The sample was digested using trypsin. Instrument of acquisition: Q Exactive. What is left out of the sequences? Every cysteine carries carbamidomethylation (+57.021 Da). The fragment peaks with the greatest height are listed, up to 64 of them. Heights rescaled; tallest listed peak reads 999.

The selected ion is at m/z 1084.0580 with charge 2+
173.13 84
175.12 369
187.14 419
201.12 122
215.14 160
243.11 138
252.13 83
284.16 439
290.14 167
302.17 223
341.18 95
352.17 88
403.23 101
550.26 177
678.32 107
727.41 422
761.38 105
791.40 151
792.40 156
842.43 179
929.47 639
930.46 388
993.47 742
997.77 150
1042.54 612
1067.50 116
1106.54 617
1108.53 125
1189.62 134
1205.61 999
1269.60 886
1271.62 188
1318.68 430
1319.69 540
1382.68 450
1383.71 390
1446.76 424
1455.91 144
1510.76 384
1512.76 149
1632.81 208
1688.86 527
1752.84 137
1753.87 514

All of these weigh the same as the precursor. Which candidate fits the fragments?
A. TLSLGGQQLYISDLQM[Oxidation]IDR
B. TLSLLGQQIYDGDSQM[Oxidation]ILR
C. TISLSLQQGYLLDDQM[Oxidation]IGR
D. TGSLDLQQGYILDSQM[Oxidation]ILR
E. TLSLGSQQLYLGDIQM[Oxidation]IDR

Choice A, TLSLGGQQLYISDLQM[Oxidation]IDR. Matched b and y ions by option: 14 for A, 4 for B, 4 for C, 1 for D and 9 for E.

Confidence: 99%
Fragment assignments: 175.12 [y1] | 290.14 [y2] | 403.23 [y3] | 550.26 [y4] | 678.32 [y5] | 791.40 [y6] | 993.47 [y8] | 1106.54 [y9] | 1269.60 [y10] | 1382.68 [y11] | 1510.76 [y12] | 1752.84 [y15] | 215.14 [b2] | 302.17 [b3] | 727.41 [y6-64] | 842.43 [y7-64] | 1042.54 [y9-64] | 1205.61 [y10-64] | 1318.68 [y11-64] | 284.16 [b3-18] | 187.14 [a2] | 173.13 [internal-LS-28] | 201.12 [internal-LS] | 243.11 [internal-GGQ] | 792.40 [y6 13C] | 1319.69 [y11-64 13C]